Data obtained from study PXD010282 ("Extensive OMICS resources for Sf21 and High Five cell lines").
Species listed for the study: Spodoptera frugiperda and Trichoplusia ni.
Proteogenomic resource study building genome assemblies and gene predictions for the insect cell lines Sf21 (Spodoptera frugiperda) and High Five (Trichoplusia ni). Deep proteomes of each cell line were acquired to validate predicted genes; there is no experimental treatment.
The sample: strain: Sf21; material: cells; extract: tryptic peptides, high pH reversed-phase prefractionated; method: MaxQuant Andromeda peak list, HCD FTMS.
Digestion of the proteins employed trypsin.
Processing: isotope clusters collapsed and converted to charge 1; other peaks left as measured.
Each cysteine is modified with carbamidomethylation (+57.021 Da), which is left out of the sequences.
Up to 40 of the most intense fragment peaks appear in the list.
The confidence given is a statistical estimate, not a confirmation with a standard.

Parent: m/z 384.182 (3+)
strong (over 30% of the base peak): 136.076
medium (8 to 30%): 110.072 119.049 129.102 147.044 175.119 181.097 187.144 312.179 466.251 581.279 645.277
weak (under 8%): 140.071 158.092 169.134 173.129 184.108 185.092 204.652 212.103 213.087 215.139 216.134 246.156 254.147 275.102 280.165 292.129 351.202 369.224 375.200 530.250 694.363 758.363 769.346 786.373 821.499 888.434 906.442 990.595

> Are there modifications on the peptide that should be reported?
Modified: yes (oxidation on M6).

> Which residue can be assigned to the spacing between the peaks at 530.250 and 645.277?
The distance between the peaks is 115.027, which fits the residue mass of aspartate (D), 115.027.

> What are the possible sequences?
YQTLDM(+15.99)AHR
Reliability: very high

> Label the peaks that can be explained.
175.119,y1
312.179,y2
530.250,y4
645.277,y5
758.363,y6
292.129,b2
158.092,y1-NH3
466.251,y4-CH4SO
581.279,y5-CH4SO
694.363,y6-CH4SO
275.102,b2-NH3
187.144,int TL-CO
215.139,int TL
110.072,H immonium
136.076,Y immonium

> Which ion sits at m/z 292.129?
That peak, m/z 292.129, is b2: the first 2 residues (YQ), charge 1+.

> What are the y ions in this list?
y1, y2, y4, y5 and y6.

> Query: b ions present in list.
b2.

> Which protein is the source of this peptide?
RNA-binding protein spenito (LOC118265962, A0A2H1VB60, Spodoptera frugiperda), residues 344 to 352; number of other genes with the same peptide: 1.